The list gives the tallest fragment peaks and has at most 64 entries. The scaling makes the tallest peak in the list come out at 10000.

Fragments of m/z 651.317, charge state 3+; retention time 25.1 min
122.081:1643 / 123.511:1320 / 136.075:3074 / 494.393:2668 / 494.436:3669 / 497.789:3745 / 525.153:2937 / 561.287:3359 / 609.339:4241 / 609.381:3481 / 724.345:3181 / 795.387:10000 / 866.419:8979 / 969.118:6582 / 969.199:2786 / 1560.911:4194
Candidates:
1. LHGDSITQAYAAYGDIEK | 0.60
2. something else | 0.40
Assigned peaks:
122.081:1643 ? / 123.511:1320 ? / 136.075:3074 Y immonium / 494.393:2668 ? / 494.436:3669 ? / 497.789:3745 ? / 525.153:2937 ? / 561.287:3359 y5 / 609.339:4241 ? / 609.381:3481 ? / 724.345:3181 y6 / 795.387:10000 y7 / 866.419:8979 y8 / 969.118:6582 ? / 969.199:2786 ? / 1560.911:4194 ?

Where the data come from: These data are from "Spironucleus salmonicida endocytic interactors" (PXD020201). Sample species: Spironucleus salmonicida. Sample conditions: extract: native anti-HA co-immunoprecipitation eluate. The digesting enzyme was trypsin. Analysis was carried out on Orbitrap Fusion Lumos.